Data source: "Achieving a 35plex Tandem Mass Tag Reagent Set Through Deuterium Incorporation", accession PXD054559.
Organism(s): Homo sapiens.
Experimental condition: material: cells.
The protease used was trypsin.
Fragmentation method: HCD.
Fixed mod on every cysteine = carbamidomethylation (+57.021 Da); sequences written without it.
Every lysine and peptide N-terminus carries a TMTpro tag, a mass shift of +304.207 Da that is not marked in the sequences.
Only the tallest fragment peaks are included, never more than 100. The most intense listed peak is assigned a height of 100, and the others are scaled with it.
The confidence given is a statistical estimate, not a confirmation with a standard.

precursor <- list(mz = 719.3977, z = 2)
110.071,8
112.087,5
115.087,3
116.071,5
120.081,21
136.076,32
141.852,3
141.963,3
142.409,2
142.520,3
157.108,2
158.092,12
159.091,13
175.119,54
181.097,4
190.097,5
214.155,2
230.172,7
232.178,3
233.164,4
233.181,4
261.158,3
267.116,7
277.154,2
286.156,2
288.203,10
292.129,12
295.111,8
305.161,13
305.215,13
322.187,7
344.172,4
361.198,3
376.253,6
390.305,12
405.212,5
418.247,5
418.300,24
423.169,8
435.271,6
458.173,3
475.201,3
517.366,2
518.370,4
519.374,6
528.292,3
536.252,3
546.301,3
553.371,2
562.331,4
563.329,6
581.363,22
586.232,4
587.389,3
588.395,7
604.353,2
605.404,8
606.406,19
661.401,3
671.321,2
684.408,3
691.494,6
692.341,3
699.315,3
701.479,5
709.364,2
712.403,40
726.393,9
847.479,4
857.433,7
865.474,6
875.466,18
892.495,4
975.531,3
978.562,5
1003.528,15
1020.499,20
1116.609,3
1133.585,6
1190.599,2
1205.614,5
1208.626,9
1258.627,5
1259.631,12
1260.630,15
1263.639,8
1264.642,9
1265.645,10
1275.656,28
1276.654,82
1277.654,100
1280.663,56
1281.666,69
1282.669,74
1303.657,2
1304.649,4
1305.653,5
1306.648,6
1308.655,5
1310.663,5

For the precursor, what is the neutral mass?
First m/z − 1.00728, then × 2: 1436.781 Da.

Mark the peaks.
y(1) 175.119, y(2) 322.187, y(3) 435.271, y(4) 563.329, y(5) 726.393, y(6) 857.433, y(7) 1020.499, b(1) 418.300, b(2) 581.363, b(3) 712.403, b(4) 875.466, b(5) 1003.528, b(6) 1116.609, y(1)-H2O 157.108, y(1)-NH3 158.092, y(2)-NH3 305.161, y(3)-NH3 418.247, y(4)-NH3 546.301, y(5)-NH3 709.364, a(1) 390.305, a(2) 553.371, a(3) 684.408, a(5) 975.531, int YQL 405.212, int MYQ 423.169, int YMY 458.173, int MYQL 536.252, int YMYQ 586.232, imm R-NH3 112.087, imm F 120.081, imm Y 136.076, cleaved tag 305.215

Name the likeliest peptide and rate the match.
LYMYQLFR
Confidence in the match: secure

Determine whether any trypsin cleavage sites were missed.
No missed sites.